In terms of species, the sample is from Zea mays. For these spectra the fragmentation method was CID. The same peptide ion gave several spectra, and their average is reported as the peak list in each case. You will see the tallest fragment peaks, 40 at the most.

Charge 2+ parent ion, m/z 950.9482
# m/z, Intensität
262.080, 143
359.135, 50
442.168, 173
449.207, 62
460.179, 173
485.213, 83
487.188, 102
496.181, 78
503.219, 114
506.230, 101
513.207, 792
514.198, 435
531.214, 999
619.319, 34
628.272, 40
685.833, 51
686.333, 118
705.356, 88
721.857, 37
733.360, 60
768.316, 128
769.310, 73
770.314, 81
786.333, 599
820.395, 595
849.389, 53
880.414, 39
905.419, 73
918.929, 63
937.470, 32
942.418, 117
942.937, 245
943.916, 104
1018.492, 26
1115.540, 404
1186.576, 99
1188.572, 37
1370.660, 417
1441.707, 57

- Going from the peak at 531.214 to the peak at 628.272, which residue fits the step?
  That is a gap of 97.058, so it matches proline (P) (residue mass 97.053).

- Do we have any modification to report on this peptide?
  Modified: yes (oxidation on M1 and carbamidomethylation on C16).

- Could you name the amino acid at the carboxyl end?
  Lysine (K)

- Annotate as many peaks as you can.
  506.230 is y4 | 619.319 is y5 +L | 733.360 is y6 +N | 1018.492 is y9 +GLD | 1115.540 is y10 +P | 1186.576 is y11 +A | 1370.660 is y13 +PS | 685.833 is y13++ | 1441.707 is y14 +A | 820.395 is y16++ +PT | 262.080 is b2 +M[+15.9949]N | 359.135 is b3 +P | 460.179 is b4 +T | 531.214 is b5 +A | 628.272 is b6 +P | 786.333 is b8 +SA | 442.168 is b4-H2O | 513.207 is b5-H2O | 514.198 is b5-NH3 | 768.316 is b8-H2O | 769.310 is b8-NH3 | 503.219 is a5 | 918.929 is p-CH4SO++ | 942.418 is p-NH3++

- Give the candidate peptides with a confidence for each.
  1. M[+15.9949]NPTAPSAPGLDNLAC[+57.0215]QK - 0.99

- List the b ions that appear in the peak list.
  b2, b3, b4, b5, b6 and b8.

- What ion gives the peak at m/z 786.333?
  The peak at m/z 786.333 is b8: the first 8 residues (MNPTAPSA), charge 1+.

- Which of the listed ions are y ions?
  y4, y5, y6, y9, y10, y11, y13, y14 and y16.